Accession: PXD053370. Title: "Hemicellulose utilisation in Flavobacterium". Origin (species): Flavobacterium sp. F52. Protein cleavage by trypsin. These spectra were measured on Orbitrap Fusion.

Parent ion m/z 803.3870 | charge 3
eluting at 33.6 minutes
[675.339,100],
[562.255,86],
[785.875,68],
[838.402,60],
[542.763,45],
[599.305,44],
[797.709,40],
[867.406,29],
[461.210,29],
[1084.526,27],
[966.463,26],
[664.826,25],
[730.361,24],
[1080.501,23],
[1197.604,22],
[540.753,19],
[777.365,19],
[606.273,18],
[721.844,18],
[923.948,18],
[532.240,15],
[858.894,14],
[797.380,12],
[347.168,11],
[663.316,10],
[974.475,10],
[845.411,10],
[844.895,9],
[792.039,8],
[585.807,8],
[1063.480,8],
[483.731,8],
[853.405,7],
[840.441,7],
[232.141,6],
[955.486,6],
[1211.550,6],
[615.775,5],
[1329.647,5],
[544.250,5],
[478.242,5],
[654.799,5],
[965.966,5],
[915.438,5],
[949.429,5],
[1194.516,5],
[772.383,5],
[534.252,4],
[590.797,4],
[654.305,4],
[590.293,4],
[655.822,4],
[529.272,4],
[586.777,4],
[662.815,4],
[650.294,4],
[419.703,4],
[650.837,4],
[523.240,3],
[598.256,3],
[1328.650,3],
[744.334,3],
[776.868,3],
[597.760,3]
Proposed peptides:
#1 IVLRDENDELMNQYLTNN[+0.9840]GR (very high)
PTMs: deamidation on N18 | Chemical formula: C100H162N30O37S | Matched intensity: 89% | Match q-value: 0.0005
Peak labels:
232.14  y2
347.17  y3
419.70  y7++
461.21  y4
478.24  b8++
483.73  y8++
532.24  y9-NH3++
534.25  b9-NH3++
540.75  y9++
542.76  b9++
544.25  y5-H2O
562.26  y5
590.29  b10-H2O++
590.80  b10-NH3++
597.76  y10-NH3++
598.26  y10-NH3++ isotope
599.31  b10++
606.27  y10++
654.31  y11-NH3++
655.82  b11-H2O++
662.82  y11++
664.83  b11++
675.34  y6
721.84  b12++
776.87  b13-H2O++
777.37  b13-NH3++
785.88  b13++
797.38  parent-H2O+++
797.71  parent-NH3+++
838.40  y7
840.44  b7
858.89  b14-NH3++
867.41  b14++
915.44  b15-NH3++
923.95  b15++
949.43  y8-NH3
955.49  b8
965.97  b16-NH3++
966.46  y8
974.48  b16++
1063.48  y9-NH3
1080.50  y9
1084.53  b9
1194.52  y10-NH3
1197.60  b10
1211.55  y10
1328.65  b11
1329.65  b11 isotope